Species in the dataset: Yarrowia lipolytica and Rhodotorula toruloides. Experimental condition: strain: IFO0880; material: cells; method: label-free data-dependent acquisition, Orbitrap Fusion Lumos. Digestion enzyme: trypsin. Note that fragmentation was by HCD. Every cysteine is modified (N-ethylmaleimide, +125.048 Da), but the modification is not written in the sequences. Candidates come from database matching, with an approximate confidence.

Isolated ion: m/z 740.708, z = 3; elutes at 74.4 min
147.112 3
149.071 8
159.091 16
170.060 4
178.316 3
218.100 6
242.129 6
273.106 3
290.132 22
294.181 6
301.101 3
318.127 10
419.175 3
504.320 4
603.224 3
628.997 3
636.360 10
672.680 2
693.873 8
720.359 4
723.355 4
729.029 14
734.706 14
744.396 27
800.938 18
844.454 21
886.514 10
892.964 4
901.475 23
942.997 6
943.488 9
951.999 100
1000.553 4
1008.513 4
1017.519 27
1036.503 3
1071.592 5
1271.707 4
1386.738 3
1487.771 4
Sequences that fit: {"WMTNSLTDSLANPREPIFK": "confident"}
PTMs: none
Calculated mass: 2219.1045 Da
Backbone bonds with an ion: 14 of 18
Species: Rhodotorula toruloides
Measured neutral mass: 2219.102 Da
Stretches of unproven order: S9-L10, P13-E15, P16-I17
Fragment ions:
147.11	y1
294.18	y2
504.32	y4
886.51	y7
1000.55	y8
1071.59	y9
1271.71	y11
636.36	y11++
1386.74	y12
693.87	y12++
744.40	y13++
800.94	y14++
844.45	y15++
901.48	y16++
952.00	y17++
1017.52	y18++
318.13	b2
419.18	b3
892.96	y16-NH3++
943.00	y17-H2O++
943.49	y17-NH3++
1008.51	y18-H2O++
603.22	b5-NH3
290.13	a2
734.71	precursor-H2O+++
159.09	imm(W)